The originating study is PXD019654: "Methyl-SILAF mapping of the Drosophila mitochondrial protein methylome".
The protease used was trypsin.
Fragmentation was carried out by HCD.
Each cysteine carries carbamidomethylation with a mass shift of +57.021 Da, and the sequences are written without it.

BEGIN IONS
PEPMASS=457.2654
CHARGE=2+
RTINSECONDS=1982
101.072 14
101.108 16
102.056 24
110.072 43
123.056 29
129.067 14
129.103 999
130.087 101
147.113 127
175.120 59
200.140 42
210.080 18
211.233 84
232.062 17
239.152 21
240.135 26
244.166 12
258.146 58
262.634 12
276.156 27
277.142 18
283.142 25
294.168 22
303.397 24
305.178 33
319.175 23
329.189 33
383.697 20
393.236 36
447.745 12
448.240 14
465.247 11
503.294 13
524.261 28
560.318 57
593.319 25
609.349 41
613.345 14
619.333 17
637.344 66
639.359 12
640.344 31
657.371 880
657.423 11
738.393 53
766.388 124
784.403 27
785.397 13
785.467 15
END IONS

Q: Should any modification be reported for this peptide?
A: No.

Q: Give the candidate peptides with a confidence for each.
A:
- GAKPGQTVR, probability 99%

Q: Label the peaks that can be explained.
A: [(175.12, "y1"), (503.29, "y4"), (560.32, "y5"), (657.37, "y6"), (329.19, "y6²⁺"), (785.47, "y7"), (393.24, "y7²⁺"), (129.07, "b2"), (640.34, "b7"), (639.36, "y6-H2O"), (239.15, "b3-H2O"), (240.14, "b3-NH3"), (101.07, "a2"), (283.14, "int(PGQ)"), (101.11, "imm. K")]

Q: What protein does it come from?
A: L-2-hydroxyglutarate dehydrogenase, mitochondrial (L2HGDH, Q9VJ28), residues 231 to 239.

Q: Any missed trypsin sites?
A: No site was missed.